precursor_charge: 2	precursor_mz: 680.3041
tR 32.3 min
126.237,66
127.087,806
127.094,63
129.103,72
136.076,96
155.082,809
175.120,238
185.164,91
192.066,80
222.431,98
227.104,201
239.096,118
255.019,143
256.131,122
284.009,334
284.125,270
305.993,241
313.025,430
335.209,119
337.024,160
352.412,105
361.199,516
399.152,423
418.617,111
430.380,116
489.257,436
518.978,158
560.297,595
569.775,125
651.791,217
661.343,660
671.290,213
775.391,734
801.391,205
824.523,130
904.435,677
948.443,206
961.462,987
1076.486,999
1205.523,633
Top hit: GPEDGENTAQWR
Conf.: 99%
Monoisotopic mass: 1358.5851 Da; Precursor mass error: +6.3 ppm; Intensity explained: 74%; Backbone bonds with an ion: 11 of 11; Protein: Presenilin-2 (PSEN2, P49810); Stretches of unproven order: none
Marked peaks:
  1076.486 y(9)+
  961.462 y(8)+
  155.082 b(2)+
  127.087 a(2)+
  775.391 y(6)+
  904.435 y(7)+
  661.343 y(5)+
  1205.523 y(10)+
  560.297 y(4)+
  361.199 y(2)+
  489.257 y(3)+
  399.152 b(4)+
  284.125 b(3)+
  175.120 y(1)+
  651.791 y(11)++
  671.290 precursor-H2O++
  227.104 internal-PE
  256.131 a(3)+

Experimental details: Sample organism: Homo sapiens. Fragmentation was done with HCD.